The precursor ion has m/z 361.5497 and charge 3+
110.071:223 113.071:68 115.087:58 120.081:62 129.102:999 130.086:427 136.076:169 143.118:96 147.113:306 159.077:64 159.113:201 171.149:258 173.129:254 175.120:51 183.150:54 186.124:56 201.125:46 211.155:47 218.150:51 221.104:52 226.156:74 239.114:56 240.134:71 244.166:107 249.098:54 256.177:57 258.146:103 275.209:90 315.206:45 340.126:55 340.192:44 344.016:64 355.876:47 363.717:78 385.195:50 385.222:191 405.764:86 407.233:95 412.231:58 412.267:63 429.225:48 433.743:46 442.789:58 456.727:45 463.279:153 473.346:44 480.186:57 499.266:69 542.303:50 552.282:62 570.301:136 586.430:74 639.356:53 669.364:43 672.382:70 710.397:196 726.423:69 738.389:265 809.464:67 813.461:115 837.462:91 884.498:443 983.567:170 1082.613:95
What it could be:
  VVASPRASPAK: 99%
Modifications: none
Elemental formula: C47H83N15O14
Precursor error: +2.7 ppm
Taxon: Homo sapiens
Fragment matches:
y1-H2O	129.102
y9	884.498
y1-NH3	130.086
y1	147.113
a2	171.149
y10	983.567
y8	813.461
int(VAS)	258.146
y8++	407.233
y7++	363.717
int(VAS-H2O)	240.134
y7	726.423
int(ASPR)	412.231
y2	218.150
precursor-NH3+++	355.876
y2-NH3	201.125
y9-H2O++	433.743
y3	315.206

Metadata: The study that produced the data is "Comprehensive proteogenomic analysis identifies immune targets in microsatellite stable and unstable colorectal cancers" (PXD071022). Derived from Homo sapiens. Sample preparation did not include digestion with a protease. Instrument for these spectra: Orbitrap Ascend.